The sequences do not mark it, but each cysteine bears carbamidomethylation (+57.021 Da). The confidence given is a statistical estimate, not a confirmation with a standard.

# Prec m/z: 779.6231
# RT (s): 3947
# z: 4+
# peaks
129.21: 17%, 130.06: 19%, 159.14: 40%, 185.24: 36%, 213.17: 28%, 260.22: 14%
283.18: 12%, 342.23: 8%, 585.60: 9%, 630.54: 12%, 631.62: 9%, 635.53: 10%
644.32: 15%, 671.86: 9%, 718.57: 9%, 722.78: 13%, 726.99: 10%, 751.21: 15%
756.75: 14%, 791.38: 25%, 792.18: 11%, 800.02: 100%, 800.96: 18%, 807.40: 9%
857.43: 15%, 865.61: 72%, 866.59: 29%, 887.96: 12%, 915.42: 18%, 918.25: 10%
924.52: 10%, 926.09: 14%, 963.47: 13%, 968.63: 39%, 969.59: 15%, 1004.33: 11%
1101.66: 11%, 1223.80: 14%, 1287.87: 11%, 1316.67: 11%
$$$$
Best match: LVELSKSDDNWVMPGKNYDSNNFSDLK
Confidence: secure
Other candidates: none found
Elemental formula: C136H207N35O47S
Theoretical neutral mass: 3114.4604 Da
Bond coverage: 12 of 26
Neutral mass: 3114.463 Da
Order not fixed by the main ion series: L1-V2, S5-K6, S7-N10, P14-G15, N17-D19, S20-D25, L26-K27
Peak assignments: 260.22 -> y2, 924.52 -> y8, 1316.67 -> y11, 722.78 -> y12++, 800.02 -> y14++, 865.61 -> y15++, 915.42 -> y16++, 1223.80 -> y21++, 887.96 -> y23+++, 968.63 -> y25+++, 213.17 -> b2, 342.23 -> b3, 1101.66 -> b10, 644.32 -> b11++, 129.21 -> y1-H2O, 130.06 -> y1-NH3, 185.24 -> a2, 1287.87 -> y22++ or b11, 159.14 -> immonium W

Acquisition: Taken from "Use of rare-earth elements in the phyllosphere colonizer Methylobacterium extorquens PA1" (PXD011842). Organism: Methylorubrum extorquens PA1. Recorded for this sample: strain: PA1; material: bacterial cells. Proteins were digested with trypsin. Mass spectrometer: Orbitrap Fusion. Fragmentation method: HCD. MS2 resolution: low (0.5 m/z tolerance).